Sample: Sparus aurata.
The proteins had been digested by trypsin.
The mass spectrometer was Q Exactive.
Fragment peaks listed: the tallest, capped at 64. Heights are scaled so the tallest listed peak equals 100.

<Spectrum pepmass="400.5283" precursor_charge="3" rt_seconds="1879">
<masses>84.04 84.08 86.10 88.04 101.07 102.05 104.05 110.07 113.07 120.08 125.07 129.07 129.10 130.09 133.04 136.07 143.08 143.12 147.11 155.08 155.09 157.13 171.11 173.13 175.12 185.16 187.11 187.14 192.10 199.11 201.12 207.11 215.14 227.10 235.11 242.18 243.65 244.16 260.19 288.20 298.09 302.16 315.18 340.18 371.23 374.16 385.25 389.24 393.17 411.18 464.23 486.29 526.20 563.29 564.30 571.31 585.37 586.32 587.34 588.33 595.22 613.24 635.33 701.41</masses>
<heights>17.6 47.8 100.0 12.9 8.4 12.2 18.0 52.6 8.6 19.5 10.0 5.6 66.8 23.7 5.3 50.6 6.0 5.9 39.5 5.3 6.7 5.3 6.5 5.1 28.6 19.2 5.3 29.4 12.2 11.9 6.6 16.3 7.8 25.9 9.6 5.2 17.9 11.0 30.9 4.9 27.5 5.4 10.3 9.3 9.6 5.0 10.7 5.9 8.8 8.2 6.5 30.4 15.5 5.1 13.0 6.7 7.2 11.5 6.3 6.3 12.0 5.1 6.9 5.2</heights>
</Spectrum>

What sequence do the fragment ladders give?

The precursor has m/z 400.5283 and charge 3+, which gives a neutral mass of 1198.563 Da.

y ions: C-terminus first, starting mass water plus a proton (19.018):
y1 147.11: +128.09 = K
y2 260.19: +113.08 = L/I
y3 389.24: +129.05 = E
y4 486.29: +97.05 = P
y5 587.34: +101.05 = T
Last y ion to MH+: 612.23 = a stretch that the mass alone does not identify

b ladder as read from the N-terminus, with a proton (1.007) as the base:
b2 298.09: +297.08 = a gap that could be C(+57.02) + H
b3 411.18: +113.09 = L/I
b4 526.20: +115.02 = D
b5 613.24: +87.04 = S

From these steps alone: [297.08]LDSTPELK. Leu and Ile weigh the same, so both are written L.

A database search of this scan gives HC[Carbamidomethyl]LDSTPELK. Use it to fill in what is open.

- HC[Carbamidomethyl]: calculated 297.090, observed 297.08
Calculated mass 1198.565 Da; observed 1198.563 Da.

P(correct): 0.99
Ions assigned: y1 (147.11), y2 (260.19), y3 (389.24), y4 (486.29), y4 2+ (243.65), y5 (587.34), b2 (298.09), b3 (411.18), b4 (526.20), b5 (613.24), y1-H2O (129.10), y1-NH3 (130.09), y2-H2O (242.18), y3-H2O (371.23), b3-H2O (393.17), b5-H2O (595.22), PEL internal (340.18), Imm-E-H2O (84.04), Imm-K-NH3 (84.08), Imm-L/I (86.10), Imm-D (88.04), Imm-E (102.05), Imm-H (110.07), Imm-C(cam) (133.04)